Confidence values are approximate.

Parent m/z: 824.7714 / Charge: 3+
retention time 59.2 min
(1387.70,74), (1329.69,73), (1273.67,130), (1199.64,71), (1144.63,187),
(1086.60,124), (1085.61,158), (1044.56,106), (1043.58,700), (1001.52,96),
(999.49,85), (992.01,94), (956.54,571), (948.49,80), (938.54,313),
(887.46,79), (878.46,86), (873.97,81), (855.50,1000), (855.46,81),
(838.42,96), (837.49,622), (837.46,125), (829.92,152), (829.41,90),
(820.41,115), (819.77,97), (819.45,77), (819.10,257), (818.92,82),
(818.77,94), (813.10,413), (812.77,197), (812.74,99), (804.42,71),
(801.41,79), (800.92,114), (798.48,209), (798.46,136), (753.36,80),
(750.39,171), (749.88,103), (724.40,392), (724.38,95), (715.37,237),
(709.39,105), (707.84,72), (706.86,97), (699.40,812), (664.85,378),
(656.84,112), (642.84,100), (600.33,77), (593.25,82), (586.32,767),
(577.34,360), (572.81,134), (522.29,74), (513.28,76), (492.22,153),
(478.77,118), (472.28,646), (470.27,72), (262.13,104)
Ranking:
  KYSVVFITFNETSTGVLNPLDK (confidence 99%)
Mods: none | Chemical formula: C114H178N26O35 | Monoisotopic mass: 2471.2948 Da | Precursor error: -1.0 ppm | Bonds covered: 14 of 21 | Protein's organism: Candidatus Lokiarchaeum | Neutral mass: 2471.292 Da | Stretches of unproven order: K1-V5, P19-K22
Interpreted peaks: {"y8+": 855.50, "y6+": 699.40, "y5+": 586.32, "y10+": 1043.58, "y4+": 472.28, "b7+": 837.49, "y9+": 956.54, "b6+": 724.40, "b11++": 664.85, "b5+": 577.34, "b8+": 938.54, "precursor-NH3+++": 819.10, "b12++": 715.37, "y7+": 798.48, "y11+": 1144.63, "b13-H2O++ isotope": 750.39, "b9+": 1085.61, "b15-NH3++ isotope": 829.92, "y11++": 572.81, "y12+": 1273.67, "y9++": 478.77, "b13-H2O++": 749.88, "b12-NH3++": 706.86, "precursor-H2O+++": 818.77, "b18-H2O++": 992.01, "b15-NH3++": 829.41, "b16-H2O++": 878.46, "y17++": 948.49, "b16++": 887.46, "b10++": 600.33, "y10-H2O++": 513.28, "y10++": 522.29, "y13+": 1387.70, "b10+": 1199.64}

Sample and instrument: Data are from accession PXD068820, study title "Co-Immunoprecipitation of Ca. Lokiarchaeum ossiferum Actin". Sample source (organism): Candidatus Lokiarchaeum ossiferum. Sample conditions: material: formaldehyde-crosslinked cell lysate; treatment: IgG beads (control); extract: immunoprecipitation, on-bead digest. The digest was prepared with trypsin. Acquired on timsTOF HT.